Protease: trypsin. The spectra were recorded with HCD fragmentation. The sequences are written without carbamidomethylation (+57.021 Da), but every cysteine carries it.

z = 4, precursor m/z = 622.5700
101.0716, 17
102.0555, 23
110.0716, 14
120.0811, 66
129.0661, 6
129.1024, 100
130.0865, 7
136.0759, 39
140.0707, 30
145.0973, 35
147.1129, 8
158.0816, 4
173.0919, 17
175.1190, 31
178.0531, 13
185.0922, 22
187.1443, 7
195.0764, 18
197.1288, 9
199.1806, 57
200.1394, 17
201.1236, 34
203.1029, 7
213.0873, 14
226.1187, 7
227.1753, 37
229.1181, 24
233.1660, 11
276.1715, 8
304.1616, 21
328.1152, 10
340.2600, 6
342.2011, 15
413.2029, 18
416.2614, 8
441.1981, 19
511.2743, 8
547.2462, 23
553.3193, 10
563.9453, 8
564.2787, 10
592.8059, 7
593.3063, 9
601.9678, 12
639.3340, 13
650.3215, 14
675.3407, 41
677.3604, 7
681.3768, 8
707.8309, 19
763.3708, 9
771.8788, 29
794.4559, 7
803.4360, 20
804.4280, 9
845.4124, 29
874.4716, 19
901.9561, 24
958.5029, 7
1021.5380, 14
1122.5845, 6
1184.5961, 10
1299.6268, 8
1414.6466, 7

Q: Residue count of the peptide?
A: The peptide is 20 residues long.

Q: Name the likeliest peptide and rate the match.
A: ETDLLILFKDDYFAKKNEER
Confidence: highly likely, 90%
Next best: none found

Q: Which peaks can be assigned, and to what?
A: 102.0555: a1 | 120.0811: imm(F) | 136.0759: imm(Y) | 175.1190: y1 | 199.1806: internal LL-28 | 200.1394: internal AK | 201.1236: internal DL-28 | 203.1029: a2 | 213.0873: b2-18 | 227.1753: internal LL | 229.1181: internal DL | 276.1715: internal FK | 304.1616: y2 | 328.1152: b3-18 | 340.2600: internal LLI | 342.2011: internal DLL | 441.1981: b4-18 | 511.2743: y8(2+) | 547.2462: y4 | 563.9453: y13(3+) | 564.2787: y13(3+) iso1 | 592.8059: y9(2+) | 593.3063: y9(2+) iso1 | 639.3340: y15(3+) | 650.3215: y10(2+) | 675.3407: y5 | 707.8309: y11(2+) | 763.3708: y12-17(2+) | 771.8788: y12(2+) | 803.4360: y6 | 845.4124: y13(2+) | 874.4716: y7 | 901.9561: y14(2+) | 958.5029: y15(2+) | 1021.5380: y8 | 1184.5961: y9 | 1299.6268: y10 | 1414.6466: y11

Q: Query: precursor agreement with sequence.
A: Referenced to the computed m/z of 622.5746, the error is -7.4 ppm.

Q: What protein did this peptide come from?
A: Lupus La protein (SSB, P05455), residues 177 to 196.